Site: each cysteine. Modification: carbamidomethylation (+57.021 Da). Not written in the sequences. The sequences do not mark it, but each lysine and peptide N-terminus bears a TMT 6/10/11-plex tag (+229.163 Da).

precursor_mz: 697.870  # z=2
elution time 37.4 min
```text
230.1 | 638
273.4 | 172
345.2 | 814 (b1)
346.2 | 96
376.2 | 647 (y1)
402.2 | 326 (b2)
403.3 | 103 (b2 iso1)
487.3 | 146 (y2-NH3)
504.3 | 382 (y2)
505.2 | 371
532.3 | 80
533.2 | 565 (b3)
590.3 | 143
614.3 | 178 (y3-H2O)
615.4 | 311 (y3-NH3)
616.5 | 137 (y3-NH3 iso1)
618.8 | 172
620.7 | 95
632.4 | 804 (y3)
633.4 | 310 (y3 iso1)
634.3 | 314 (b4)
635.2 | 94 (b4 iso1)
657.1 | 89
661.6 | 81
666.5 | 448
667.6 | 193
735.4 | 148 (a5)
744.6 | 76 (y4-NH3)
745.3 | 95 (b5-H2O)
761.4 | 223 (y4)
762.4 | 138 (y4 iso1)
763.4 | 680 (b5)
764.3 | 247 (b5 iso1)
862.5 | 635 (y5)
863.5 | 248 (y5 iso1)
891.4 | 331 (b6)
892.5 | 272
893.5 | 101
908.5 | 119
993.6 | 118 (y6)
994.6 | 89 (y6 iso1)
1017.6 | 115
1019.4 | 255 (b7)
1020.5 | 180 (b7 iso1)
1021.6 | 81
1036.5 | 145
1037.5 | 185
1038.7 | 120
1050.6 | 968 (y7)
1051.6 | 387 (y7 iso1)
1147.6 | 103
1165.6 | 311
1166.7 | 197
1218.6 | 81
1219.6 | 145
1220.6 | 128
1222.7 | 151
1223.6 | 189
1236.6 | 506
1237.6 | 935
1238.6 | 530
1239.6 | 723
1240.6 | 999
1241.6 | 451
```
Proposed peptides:
- DGMTEQQK: 99%
Molecular formula: C52[13C]8H101N13[15N]2O20S
Calculated monoisotopic mass: 1393.7277 Da
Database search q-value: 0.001
Protein match: Uncharacterized protein (PECAL_5P12040, A0A8J2SZK2)
Residues: 57-64
Species: Pelagomonas calceolata
Stretches of unproven order: none

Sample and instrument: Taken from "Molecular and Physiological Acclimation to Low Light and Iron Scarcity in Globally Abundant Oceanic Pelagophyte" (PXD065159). Taxon: Pelagomonas calceolata. Conditions of this sample: strain: CCMP1756; material: cells; medium: Aquil synthetic seawater; mixed conditions: iron replete, deplete and resupply at high and low light, day and night, plus pooled reference; fraction: 10. Digestion: trypsin. Acquisition: CID on LTQ Orbitrap Velos. The fragment scans are low resolution (about ±0.5 m/z).